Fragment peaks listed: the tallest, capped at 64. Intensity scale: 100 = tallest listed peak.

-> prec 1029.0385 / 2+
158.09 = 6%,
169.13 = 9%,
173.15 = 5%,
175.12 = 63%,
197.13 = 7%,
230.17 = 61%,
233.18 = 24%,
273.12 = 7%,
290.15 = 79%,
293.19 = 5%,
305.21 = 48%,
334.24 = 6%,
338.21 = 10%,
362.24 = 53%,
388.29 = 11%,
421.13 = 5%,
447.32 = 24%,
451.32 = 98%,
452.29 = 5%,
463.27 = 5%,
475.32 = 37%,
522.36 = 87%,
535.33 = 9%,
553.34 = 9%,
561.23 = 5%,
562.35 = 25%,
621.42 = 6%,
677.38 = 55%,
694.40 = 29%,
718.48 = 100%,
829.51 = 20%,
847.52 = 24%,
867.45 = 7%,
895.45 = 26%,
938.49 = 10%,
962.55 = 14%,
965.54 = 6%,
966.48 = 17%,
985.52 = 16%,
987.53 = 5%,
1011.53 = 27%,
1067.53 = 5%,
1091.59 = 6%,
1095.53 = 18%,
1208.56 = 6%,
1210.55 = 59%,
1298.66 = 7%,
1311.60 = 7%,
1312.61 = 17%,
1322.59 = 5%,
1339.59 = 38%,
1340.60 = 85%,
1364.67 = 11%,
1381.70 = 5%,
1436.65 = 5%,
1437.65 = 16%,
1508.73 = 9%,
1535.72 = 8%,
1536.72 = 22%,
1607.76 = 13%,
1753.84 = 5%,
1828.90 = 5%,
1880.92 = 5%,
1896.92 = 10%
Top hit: (tmtpro)-GLSDW(diox)AEDEPVAK(tmtpro) [fairly high]
Share of listed intensity explained: 57%; Backbone bonds with an ion: 12 of 12; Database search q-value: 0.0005; From protein: Aldehyde dehydrogenase, dimeric NADP-preferring (Aldh3a1, P47739); Observed mass: 2056.062 Da; Order taken from the database: none
What each peak is: internal PV-CO (169.13) | internal PV (197.13) | intact tag (305.21) | a(1) (334.24) | b(1) (362.24) | internal SDW(diox) (421.13) | a(2) (447.32) | y(1) (451.32) | b(2) (475.32) | y(2) (522.36) | b(3) (562.35) | y(3) (621.42) | b(4) (677.38) | y(4) (718.48) | y(5)-H2O (829.51) | y(5) (847.52) | a(5) (867.45) | b(5) (895.45) | a(6) (938.49) | y(6) (962.55) | b(6) (966.48) | a(7) (1067.53) | y(7) (1091.59) | b(7) (1095.53) | b(8) (1210.55) | a(9) (1311.60) | b(9) (1339.59) | b(10) (1436.65) | b(11) (1535.72)

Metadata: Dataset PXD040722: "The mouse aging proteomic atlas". The sample comes from Mus musculus. Sample details: strain: C57BL/6J; genotype: wild type; mixed in run: ages 6, 15, 24 and 30 months. Proteolysis was carried out with trypsin. Acquisition instrument: Orbitrap Fusion Lumos.